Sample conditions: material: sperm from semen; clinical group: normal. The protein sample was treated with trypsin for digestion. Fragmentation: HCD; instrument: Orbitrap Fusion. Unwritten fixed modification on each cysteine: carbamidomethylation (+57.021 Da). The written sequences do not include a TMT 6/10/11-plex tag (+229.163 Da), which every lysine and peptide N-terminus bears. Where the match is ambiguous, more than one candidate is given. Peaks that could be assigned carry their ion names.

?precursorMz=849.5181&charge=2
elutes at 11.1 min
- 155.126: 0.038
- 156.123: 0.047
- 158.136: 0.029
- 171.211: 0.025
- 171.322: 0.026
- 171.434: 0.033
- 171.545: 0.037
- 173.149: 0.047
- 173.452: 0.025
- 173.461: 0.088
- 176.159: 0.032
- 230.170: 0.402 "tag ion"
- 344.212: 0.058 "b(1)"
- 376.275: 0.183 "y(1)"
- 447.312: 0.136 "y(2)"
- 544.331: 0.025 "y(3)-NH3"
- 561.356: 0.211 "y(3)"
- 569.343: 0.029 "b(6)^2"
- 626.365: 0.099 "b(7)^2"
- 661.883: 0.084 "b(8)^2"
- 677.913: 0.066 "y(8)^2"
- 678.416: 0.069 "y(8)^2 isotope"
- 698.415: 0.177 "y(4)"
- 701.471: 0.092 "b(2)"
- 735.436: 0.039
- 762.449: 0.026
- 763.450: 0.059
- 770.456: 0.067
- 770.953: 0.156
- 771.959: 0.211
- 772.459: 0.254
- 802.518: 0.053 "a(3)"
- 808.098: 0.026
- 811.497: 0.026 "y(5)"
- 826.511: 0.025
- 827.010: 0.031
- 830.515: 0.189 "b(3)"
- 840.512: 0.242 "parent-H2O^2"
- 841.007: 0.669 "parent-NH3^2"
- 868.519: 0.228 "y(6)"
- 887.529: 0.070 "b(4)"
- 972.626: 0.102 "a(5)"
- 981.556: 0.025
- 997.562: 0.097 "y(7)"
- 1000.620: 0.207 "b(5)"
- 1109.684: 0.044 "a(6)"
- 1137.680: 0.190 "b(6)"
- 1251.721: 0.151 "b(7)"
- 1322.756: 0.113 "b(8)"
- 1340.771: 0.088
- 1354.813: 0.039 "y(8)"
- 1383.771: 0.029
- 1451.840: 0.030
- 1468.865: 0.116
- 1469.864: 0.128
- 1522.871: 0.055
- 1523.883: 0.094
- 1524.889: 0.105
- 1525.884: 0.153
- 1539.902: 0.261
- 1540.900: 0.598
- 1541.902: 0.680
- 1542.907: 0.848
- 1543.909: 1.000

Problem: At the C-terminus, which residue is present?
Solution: The residue is lysine (K).

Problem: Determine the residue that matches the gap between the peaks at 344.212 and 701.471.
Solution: Gap: 357.259 | Match: lysine (K) with a TMT 6/10/11-plex tag | Residue mass: 357.258

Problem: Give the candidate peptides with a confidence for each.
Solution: NKEGLHNAK
Confidence: 0.99

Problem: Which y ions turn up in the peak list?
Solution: y1, y2, y3, y4, y5, y6, y7 and y8.